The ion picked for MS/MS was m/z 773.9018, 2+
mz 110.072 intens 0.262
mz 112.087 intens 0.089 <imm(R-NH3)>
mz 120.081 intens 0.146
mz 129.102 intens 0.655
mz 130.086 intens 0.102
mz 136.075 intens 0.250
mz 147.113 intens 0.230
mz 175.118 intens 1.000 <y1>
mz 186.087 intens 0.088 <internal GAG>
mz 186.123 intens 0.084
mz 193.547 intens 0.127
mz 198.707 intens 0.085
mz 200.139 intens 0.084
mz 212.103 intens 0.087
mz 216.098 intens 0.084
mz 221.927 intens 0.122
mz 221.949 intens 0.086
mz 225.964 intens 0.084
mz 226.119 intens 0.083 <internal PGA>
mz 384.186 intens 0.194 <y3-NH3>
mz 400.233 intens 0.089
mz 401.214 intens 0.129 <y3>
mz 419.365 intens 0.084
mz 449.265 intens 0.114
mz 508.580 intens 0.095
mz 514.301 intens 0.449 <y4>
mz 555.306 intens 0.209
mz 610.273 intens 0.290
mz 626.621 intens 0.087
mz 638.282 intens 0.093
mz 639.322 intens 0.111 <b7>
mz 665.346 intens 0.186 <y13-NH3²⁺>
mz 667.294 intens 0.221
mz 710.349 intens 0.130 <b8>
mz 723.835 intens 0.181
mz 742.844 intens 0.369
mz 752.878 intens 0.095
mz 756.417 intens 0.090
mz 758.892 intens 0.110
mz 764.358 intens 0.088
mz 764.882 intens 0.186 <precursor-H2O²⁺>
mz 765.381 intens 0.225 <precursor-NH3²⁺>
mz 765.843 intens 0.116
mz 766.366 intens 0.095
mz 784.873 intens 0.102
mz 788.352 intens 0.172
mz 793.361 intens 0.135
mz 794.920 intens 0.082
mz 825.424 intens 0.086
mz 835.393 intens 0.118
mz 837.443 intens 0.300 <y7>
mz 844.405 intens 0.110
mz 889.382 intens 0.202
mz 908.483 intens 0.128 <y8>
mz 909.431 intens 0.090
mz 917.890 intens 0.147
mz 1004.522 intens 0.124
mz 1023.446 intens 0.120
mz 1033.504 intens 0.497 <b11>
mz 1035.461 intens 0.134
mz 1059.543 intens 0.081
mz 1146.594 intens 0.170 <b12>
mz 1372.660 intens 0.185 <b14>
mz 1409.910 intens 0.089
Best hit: (ac)-ASPGAGRAPPELPER
Reliability: 0.90
Calculated monoisotopic mass: 1545.7900 Da
Share of listed intensity explained: 38%
Bond coverage: 5 of 14
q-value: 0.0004

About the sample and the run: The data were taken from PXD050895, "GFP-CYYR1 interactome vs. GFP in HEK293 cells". Material from Homo sapiens was analysed. Conditions of this sample: strain: HEK293; material: cell lysate; extract: GFP-Trap affinity pull-down. Digestion: trypsin. Instrument and fragmentation method: Q Exactive HF-X, HCD.